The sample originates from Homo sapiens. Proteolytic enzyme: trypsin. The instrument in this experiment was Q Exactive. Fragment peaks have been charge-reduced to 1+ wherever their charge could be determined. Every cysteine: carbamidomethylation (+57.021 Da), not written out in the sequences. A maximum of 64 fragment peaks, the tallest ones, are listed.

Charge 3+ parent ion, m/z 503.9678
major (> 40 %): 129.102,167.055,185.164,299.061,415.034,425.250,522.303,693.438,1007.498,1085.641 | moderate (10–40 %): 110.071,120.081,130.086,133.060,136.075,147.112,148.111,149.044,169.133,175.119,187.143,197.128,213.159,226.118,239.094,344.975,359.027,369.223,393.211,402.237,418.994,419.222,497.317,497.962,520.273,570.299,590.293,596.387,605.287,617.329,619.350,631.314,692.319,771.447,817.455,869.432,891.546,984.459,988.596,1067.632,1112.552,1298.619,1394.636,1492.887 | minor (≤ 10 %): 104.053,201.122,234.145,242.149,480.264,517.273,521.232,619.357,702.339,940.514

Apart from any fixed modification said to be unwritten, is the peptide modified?
No, none to report.

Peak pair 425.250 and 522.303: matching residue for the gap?
A residue mass of 97.053, that of proline (P), matches the observed gap of 97.053.

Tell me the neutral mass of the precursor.
1508.882 Da; that is (m/z − 1.00728) times 3.

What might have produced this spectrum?
KGPAAPPPTPVKPPR, confident

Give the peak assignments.
175.119: y1+; 226.118: internal GPA; 369.223: y3+; 393.211: internal PPPT; 425.250: b5+; 497.317: y4+; 497.962: precursor-H2O+++; 522.303: b6+; 596.387: y5+; 619.357: b7+; 693.438: y6+; 817.455: b9+; 891.546: y8+; 988.596: y9+; 1067.632: y10-H2O+; 1085.641: y10+

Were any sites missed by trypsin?
After K1; 1 in total.

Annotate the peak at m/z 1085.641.
The peak at m/z 1085.641 is the ion y10+, which here means the last 10 residues (PPPTPVKPPR), charge 1+.

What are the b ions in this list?
b5, b6, b7 and b9.